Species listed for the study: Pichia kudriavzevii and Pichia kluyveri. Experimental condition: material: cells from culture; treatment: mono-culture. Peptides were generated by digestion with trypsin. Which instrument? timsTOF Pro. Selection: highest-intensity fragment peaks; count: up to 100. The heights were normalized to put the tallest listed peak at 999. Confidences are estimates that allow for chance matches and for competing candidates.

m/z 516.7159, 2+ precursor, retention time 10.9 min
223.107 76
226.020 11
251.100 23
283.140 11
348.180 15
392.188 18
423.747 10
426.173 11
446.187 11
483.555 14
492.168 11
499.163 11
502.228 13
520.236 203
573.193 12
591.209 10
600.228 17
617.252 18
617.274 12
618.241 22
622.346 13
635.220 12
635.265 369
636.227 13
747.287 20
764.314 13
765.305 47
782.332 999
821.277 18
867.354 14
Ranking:
1) SYFDGDNSK (confidence 90%)
Modified residues: none
Molecular formula: C44H61N11O18
Error: -2.3 ppm
Intensity explained: 88%
Bonds covered: 3 of 8
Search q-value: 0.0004
Neutral mass: 1031.417 Da
Residues whose order the peaks leave open: S1-Y2, G5-K9
Peak assignments: 520.236 = y5+; 635.265 = y6+ +D; 782.332 = y7+ +F; 251.100 = b2+ +SY; 446.187 = y4-NH3+; 502.228 = y5-H2O+; 617.252 = y6-H2O+; 618.241 = y6-NH3+; 764.314 = y7-H2O+; 765.305 = y7-NH3+; 223.107 = a2+